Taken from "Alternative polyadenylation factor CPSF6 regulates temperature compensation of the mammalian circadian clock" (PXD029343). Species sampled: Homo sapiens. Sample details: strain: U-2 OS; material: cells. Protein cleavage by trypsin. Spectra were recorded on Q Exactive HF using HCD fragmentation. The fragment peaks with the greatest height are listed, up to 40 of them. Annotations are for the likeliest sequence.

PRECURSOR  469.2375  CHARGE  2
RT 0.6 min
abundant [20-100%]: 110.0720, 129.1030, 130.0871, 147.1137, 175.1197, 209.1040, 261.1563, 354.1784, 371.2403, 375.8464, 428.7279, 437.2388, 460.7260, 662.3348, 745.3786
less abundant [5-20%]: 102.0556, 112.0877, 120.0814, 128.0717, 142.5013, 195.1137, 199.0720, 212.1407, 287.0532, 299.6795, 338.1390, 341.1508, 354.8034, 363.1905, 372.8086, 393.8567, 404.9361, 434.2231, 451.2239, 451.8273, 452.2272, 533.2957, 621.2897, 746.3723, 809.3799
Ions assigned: 129.1030 y1-H2O | 147.1137 y1 | 437.2388 p-CH4SO++ | 745.3786 y7-CH4SO | 130.0871 y1-NH3 | 662.3348 y6 | 460.7260 p-NH3++ | 209.1040 y4-NH3++ | 434.2231 y4 | 809.3799 y7 | 363.1905 y3 | 102.0556 immonium E | 533.2957 y5 | 212.1407 b2-CH4SO
Putative peptide: KM(+15.99)EVASEK (0.99)
Calculated mass: 936.4586 Da
Precursor error: +1.9 ppm
Share of listed intensity explained: 50%
Bond coverage: 6 of 7
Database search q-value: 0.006